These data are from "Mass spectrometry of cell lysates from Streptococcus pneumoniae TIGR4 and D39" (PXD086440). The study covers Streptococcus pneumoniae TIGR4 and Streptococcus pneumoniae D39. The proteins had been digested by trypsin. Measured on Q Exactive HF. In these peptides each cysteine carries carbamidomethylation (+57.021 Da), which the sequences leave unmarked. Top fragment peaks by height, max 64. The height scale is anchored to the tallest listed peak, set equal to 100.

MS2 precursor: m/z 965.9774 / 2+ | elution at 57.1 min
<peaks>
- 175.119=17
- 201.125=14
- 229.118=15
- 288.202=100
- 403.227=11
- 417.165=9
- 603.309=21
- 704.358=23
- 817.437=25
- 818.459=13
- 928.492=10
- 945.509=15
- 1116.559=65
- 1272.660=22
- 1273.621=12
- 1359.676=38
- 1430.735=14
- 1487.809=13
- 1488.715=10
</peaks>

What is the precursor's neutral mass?
1929.940 Da; that is (m/z − 1.00728) times 2.

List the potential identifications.
VETNGASGVGNQLTAEDIR
Est. probability: 99%

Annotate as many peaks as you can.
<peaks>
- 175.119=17 y1
- 201.125=14 a2
- 229.118=15 b2
- 288.202=100 y2
- 403.227=11 y3
- 417.165=9 none
- 603.309=21 y5
- 704.358=23 y6
- 817.437=25 y7
- 818.459=13 none
- 928.492=10 y8-17
- 945.509=15 y8
- 1116.559=65 y10
- 1272.660=22 y12
- 1273.621=12 none
- 1359.676=38 y13
- 1430.735=14 y14
- 1487.809=13 none
- 1488.715=10 none
</peaks>

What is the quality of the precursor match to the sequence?
The calculated m/z comes out at 965.9769, for an error of +0.5 ppm.

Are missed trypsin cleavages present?
No missed sites.

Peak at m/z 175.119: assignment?
The peak at m/z 175.119 is the ion y1, which here means the last residue (R), charge 1+.